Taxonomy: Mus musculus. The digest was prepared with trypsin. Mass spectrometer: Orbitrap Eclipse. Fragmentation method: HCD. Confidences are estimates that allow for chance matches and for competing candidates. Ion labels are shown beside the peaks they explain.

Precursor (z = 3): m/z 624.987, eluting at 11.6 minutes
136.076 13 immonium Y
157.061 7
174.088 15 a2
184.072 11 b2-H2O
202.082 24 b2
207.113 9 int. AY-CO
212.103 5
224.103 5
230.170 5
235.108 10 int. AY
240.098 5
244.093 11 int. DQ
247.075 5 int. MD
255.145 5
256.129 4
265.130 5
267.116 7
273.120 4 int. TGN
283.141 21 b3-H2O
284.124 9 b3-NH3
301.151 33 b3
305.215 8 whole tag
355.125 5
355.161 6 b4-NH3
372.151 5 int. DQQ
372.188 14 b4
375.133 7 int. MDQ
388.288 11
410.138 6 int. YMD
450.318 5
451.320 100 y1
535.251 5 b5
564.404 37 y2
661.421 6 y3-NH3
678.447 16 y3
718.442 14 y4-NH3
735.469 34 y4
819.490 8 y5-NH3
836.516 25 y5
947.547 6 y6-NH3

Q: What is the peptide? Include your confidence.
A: NSVAYMDQQTGNLK[TMTpro] - very high, 99%

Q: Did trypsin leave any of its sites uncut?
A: Missed cleavages: none.

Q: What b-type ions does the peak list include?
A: b2, b3, b4 and b5.

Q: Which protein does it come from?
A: Collagen alpha-1(I) chain (Col1a1, P11087), residues 1361 to 1374.